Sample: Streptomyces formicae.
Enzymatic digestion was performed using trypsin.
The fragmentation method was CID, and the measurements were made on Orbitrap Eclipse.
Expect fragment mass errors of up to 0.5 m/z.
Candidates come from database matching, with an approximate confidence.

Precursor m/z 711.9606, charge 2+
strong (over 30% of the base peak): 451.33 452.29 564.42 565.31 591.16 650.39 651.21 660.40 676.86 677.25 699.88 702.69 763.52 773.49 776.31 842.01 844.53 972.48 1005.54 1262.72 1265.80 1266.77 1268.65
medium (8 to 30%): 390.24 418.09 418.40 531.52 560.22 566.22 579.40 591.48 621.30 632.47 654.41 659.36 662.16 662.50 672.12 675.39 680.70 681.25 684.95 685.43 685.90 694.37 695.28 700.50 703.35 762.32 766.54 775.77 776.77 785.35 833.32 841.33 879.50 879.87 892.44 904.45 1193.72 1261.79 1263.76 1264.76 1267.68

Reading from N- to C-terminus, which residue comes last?
Lysine (K)

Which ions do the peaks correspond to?
451.33 = y1, 1005.54 = y6, 773.49 = b4, 763.52 = y4, 702.69 = p-H2O++, 660.40 = b3, 650.39 = y3, 844.53 = b5, 452.29 = y1 iso1, 972.48 = b6, 892.44 = y5, 418.40 = b1, 390.24 = a1, 632.47 = a3 or y3-H2O, 579.40 = y2

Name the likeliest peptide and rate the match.
[TMTpro]-ILELAQK[TMTpro] (almost certain)